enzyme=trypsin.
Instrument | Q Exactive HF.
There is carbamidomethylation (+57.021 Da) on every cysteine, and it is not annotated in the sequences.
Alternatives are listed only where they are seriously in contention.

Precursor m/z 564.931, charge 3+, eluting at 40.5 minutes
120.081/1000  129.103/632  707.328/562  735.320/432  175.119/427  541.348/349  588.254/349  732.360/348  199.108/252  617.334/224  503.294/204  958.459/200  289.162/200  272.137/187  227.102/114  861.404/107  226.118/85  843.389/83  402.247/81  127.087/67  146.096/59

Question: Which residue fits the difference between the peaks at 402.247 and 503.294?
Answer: Peak-to-peak difference 101.047; matches threonine (T), residue mass 101.048.

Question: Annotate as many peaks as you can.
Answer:
immonium F	120.081
y1	175.119
PE-28 internal	199.108
PE internal	227.102
y2-17	272.137
y2	289.162
y3	402.247
y4	503.294
b5	588.254
y5	617.334
a6	707.328
y6	732.360
b6	735.320
y7-18	843.389
y7	861.404
y8	958.459

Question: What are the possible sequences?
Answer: AMRDNFPEDNTINR
Chance of being right: 99%

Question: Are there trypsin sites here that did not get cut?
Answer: Uncut after R3; total 1.

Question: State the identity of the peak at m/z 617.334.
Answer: m/z 617.334 is assigned as y5, that is, the last 5 residues (NTINR), charge 1+.

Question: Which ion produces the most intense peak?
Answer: It is immonium F at m/z 120.081: the immonium ion of phenylalanine.

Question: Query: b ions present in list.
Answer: b5 and b6.